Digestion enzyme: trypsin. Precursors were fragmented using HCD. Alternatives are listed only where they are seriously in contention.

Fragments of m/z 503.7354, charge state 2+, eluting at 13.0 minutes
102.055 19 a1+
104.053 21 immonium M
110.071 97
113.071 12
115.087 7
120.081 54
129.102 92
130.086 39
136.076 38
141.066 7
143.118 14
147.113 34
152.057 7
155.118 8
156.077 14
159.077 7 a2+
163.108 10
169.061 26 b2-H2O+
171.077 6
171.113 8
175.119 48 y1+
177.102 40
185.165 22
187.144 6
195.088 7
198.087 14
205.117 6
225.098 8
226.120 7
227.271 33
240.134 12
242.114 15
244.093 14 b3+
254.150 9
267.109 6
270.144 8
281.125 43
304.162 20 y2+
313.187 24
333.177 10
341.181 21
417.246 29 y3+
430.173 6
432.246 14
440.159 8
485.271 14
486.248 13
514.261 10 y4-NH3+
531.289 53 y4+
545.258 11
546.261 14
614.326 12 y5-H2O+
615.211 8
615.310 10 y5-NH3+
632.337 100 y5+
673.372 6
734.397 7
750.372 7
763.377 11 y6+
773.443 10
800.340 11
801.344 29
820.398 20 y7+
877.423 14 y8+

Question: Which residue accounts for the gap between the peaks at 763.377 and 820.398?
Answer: The residue mass of glycine (G) is 57.021, which matches the gap of 57.021.

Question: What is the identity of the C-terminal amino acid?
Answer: Arginine, symbol R.

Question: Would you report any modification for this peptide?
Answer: None to report.

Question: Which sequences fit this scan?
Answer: EGGMTNLER
Assignment confidence: near certain

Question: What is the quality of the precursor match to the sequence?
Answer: The m/z calculates to 503.7347, so the error is +1.3 ppm.

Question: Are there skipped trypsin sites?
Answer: The peptide contains none.

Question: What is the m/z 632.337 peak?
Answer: m/z: 632.337 | Ion: y5+ | Description: the last 5 residues (TNLER), charge 1+